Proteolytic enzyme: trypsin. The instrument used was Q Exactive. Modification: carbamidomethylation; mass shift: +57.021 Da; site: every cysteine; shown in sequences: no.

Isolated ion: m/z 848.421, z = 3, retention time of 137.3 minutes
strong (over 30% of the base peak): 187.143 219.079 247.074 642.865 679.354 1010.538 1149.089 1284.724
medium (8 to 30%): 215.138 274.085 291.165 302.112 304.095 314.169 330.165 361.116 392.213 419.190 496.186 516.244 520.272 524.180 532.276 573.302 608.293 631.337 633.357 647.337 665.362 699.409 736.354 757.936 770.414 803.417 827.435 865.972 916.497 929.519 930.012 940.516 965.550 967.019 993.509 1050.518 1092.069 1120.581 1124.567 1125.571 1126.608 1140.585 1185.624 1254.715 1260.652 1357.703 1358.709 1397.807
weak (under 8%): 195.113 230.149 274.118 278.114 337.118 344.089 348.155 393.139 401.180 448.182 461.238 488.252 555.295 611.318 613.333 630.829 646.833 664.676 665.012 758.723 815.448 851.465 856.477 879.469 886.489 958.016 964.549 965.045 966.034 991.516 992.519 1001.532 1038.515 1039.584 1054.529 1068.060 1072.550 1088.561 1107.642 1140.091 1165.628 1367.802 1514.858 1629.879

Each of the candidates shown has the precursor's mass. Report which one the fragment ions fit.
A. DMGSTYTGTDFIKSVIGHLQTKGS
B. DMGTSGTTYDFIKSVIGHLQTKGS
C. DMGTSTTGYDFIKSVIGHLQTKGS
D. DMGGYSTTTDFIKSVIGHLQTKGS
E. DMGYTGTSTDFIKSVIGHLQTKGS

D
Totals of matched b and y ions: 20 for A, 19 for B, 19 for C, 26 for D and 20 for E.

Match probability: 0.99
Fragment assignments: 219.079 a2; 230.149 int. TK; 247.074 b2; 278.114 int. GGY; 291.165 y3; 304.095 b3; 361.116 b4; 392.213 y4; 496.186 a5; 520.272 y5; 524.180 b5; 555.295 y11-NH3++; 633.357 y6; 757.936 y14++; 770.414 y7; 815.448 y15++; 827.435 y8; 865.972 y16++; 916.497 y17++; 940.516 y9; 958.016 y18-H2O++; 967.019 y18++; 1001.532 y19-H2O++; 1010.538 y19++; 1039.584 y10; 1092.069 y20++; 1120.581 y21++; 1126.608 y11; 1140.091 y22-H2O++; 1140.585 y22-NH3++; 1149.089 y22++; 1254.715 y12; 1367.802 y13; 1514.858 y14; 1629.879 y15
Likely interfering peptide: TIDWVAFAEIIPQNQKAIASSLK [z=3] - 215.138 b2; 330.165 b3; 516.244 b4; 1284.724 y12; 1397.807 y13